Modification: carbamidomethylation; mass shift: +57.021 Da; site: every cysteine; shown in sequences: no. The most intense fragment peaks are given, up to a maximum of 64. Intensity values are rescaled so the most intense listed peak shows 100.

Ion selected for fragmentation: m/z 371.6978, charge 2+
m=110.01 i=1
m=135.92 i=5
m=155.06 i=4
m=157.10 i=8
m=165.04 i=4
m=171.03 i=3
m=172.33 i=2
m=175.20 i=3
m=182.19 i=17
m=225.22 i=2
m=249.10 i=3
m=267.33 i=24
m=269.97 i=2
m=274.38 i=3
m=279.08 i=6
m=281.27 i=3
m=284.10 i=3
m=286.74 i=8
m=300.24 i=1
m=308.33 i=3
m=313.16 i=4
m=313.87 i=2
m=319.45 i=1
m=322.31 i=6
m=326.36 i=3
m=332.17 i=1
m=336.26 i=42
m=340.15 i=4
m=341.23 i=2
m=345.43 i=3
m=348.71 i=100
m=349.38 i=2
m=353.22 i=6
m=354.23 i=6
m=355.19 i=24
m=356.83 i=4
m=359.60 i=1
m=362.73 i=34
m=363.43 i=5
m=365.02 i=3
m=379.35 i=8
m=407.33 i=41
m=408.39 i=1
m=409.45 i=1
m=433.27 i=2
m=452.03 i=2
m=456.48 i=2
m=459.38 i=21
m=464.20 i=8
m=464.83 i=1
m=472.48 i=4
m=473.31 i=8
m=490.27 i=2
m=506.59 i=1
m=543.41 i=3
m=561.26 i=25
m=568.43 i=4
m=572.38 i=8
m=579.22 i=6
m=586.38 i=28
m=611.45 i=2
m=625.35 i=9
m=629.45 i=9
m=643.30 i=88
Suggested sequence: VGLHGPY
Certainty: secure
Also possible: none close
Modifications: none | Calculated monoisotopic mass: 741.3810 Da | Mass error: +0.1 ppm | Explained intensity: 49% | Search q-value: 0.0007 | Neutral mass: 741.381 Da | Specificity: one end was not made by the enzyme | Residues whose order the peaks leave open: none
Annotated peaks:
y1	182.19
y2	279.08
y3	336.26
y4	473.31
y5	586.38
y6	643.30
b2	157.10
b4	407.33
b5	464.20
b6	561.26
y6-H2O	625.35
b6-H2O	543.41
parent-H2O 2+	362.73
b4 iso1	408.39

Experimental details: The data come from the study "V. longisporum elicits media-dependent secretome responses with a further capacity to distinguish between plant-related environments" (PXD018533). Organism: Verticillium longisporum. Recorded for this sample: strain: Vl43; material: culture supernatant (exoproteome); medium: simulated xylem medium; time: 4 days in test medium after 4 days pre-culture. Proteolysis: trypsin. For these measurements the instrument was LTQ Orbitrap Velos and fragmentation was done by CID. MS2 resolution: low (0.5 m/z tolerance).